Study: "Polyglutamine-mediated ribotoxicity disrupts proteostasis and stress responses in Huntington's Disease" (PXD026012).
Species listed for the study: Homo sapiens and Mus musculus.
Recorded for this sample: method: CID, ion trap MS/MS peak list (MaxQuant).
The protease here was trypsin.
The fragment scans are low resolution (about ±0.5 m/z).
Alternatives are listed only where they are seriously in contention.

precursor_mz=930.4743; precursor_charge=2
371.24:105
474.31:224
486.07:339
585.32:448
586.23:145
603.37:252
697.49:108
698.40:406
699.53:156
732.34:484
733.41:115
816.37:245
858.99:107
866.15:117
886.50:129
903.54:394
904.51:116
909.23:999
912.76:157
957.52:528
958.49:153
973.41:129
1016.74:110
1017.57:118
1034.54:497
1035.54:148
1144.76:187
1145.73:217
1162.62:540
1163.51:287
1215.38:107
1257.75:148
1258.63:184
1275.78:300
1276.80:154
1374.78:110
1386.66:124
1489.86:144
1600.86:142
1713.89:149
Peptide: ATLTVDKSSSTAYM[+15.9949]QLK [80%]; alternatively QQAEIKDTTLEENNVK [5%]; alternatively anything else [15%]
The fragments do not clearly separate these candidates.
Fragment annotation (first sequence):
698.40: y5
957.52: y8
1374.78: y12
816.37: b8
903.54: b9
1162.62: b12
1600.86: b15
1713.89: b16
371.24: y3-NH3
886.50: b9-NH3
699.53: y5 iso1
904.51: b9 iso1
958.49: y8 iso1
1163.51: b12 iso1